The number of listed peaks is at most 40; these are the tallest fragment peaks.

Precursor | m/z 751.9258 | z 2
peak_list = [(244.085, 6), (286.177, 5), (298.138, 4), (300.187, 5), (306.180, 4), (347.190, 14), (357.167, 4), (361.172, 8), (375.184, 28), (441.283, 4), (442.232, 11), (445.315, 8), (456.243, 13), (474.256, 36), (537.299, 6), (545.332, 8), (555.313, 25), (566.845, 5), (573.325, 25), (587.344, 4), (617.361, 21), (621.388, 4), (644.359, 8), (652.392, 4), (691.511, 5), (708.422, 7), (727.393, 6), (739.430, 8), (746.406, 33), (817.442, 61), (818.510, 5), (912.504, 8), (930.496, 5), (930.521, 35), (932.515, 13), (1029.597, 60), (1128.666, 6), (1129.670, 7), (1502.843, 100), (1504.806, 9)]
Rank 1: SSSIVVIAEGDKIGK, 99%
Chemical formula: C65H115N17O23
Calculated mass: 1501.8352 Da
Precursor error: +1.2 ppm
Intensity explained: 75%
Species: Flavobacterium johnsoniae
Stretches of unproven order: S1-I4, G10-D11, K12-K15
Explained peaks:
m/z 445.315: y4
m/z 617.361: y6
m/z 746.406: y7
m/z 817.442: y8
m/z 930.521: y9
m/z 1029.597: y10
m/z 1128.666: y11
m/z 375.184: b4
m/z 474.256: b5
m/z 573.325: b6
m/z 456.243: b5-H2O
m/z 555.313: b6-H2O
m/z 739.430: b8-H2O
m/z 545.332: a6
m/z 1502.843: p
m/z 1129.670: y11 isotope

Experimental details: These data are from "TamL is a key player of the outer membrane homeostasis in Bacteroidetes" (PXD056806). Sample origin: Flavobacterium johnsoniae. Sample conditions: medium: CYE medium. The peptides come from proteins digested with trypsin. Data acquired on timsTOF Pro.